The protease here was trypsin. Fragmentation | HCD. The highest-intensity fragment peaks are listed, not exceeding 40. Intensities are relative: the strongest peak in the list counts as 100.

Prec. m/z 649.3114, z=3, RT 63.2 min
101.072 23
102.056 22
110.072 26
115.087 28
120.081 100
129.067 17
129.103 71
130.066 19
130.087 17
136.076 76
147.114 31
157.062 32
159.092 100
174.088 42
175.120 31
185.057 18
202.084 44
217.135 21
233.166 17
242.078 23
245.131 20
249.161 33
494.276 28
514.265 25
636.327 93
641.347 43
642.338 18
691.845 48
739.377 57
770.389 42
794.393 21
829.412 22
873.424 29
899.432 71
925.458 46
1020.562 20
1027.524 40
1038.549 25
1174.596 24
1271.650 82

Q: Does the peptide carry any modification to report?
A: No, none.

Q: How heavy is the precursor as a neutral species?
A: Using (m/z − 1.00728) × 3, the mass is 1944.912 Da.

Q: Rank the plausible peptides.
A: NSSAWEPFKEEFFTAR
Probability: 99%
Other contenders: -

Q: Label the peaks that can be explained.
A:
immonium E	102.056
immonium F	120.081
immonium W	159.092
a_2+	174.088
y_1+	175.120
b_2-NH3+	185.057
b_2+	202.084
internal-PF-CO	217.135
internal-PF	245.131
y_4+	494.276
y_8++	514.265
y_10++	636.327
y_5+	641.347
y_11-H2O++	691.845
y_6+	770.389
y_13++	829.412
y_7+	899.432
y_8+	1027.524
y_9+	1174.596
y_10+	1271.650

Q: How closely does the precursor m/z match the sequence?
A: Calc. m/z 649.3075, error +6.0 ppm.

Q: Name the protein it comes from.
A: Mitochondrial inner membrane i-AAA protease supercomplex subunit MGR3 (MGR3, Q04472), residues 294 to 309.

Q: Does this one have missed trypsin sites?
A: Number missed: 1, directly after K9.